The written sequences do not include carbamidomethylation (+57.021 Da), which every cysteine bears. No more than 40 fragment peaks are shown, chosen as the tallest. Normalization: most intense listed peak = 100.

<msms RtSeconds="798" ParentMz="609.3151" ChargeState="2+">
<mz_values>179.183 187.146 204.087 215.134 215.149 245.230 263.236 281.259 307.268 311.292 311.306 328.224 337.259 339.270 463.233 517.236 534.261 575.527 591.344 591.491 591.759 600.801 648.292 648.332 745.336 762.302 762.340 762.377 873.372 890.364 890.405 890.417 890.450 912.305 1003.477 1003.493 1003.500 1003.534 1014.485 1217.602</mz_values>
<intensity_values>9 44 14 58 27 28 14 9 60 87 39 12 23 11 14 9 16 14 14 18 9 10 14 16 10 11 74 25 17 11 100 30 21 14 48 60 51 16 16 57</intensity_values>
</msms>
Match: TLIQNNANSSR [very high]
Molecular formula: C48H84N18O19
Error: -0.3 ppm
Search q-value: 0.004
Neutral mass: 1216.616 Da
Interpreted peaks: a2 187.146 | b2 215.134 | b3 328.224 | y4 463.233 | y5-NH3 517.236 | y5 534.261 | p-NH3 2+ 600.801 | y6 648.292 | y7-NH3 745.336 | y7 762.340 | y8-NH3 873.372 | y8 890.405 | y9 1003.493

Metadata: Sampled organism(s): Opisthorchis viverrini. Sample conditions: material: 120k extracellular vesicles from adult worm excretory/secretory products; medium: RPMI 1640 with 1% glucose; extract: intravesicular cargo proteins (sonication release); fraction: gel slice 1. Enzyme used for proteolysis: trypsin. Acquisition instrument: TripleTOF 6600.